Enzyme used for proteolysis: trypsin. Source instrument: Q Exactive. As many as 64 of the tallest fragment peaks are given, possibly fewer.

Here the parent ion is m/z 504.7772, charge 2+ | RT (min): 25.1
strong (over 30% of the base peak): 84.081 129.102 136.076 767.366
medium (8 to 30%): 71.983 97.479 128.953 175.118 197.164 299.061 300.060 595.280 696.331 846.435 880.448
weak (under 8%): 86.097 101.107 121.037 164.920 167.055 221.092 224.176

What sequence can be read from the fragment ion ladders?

The 2+ precursor at m/z 504.7772 corresponds to a neutral mass of 1007.540 Da.

Start at 19.018 (water plus a proton) and follow the y series from the C-terminus:
y1 175.118: +156.100 = R
y ion 595.280: +420.162 = residues left unassigned
y ion 696.331: +101.051 = T
y ion 767.366: +71.035 = A
y ion 880.448: +113.082 = L/I
Delta mass, final y ion to intact peptide (MH+): 128.10 = K

From these steps alone: KLAT[420.162]R. L is written for L/I.

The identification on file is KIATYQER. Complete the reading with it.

YQE accounts for the 420.162 gap (calc. 420.164).
Calculated mass 1007.540 Da; observed 1007.540 Da.

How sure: confident
Peak assignments:
y1 +R: 175.118
y4 +YQE: 595.280
y5 +T: 696.331
y6 +A: 767.366
y7 +I: 880.448
b2-H2O: 224.176
a1: 101.107
imm. K-NH3: 84.081
imm. L/I: 86.097
imm. Y: 136.076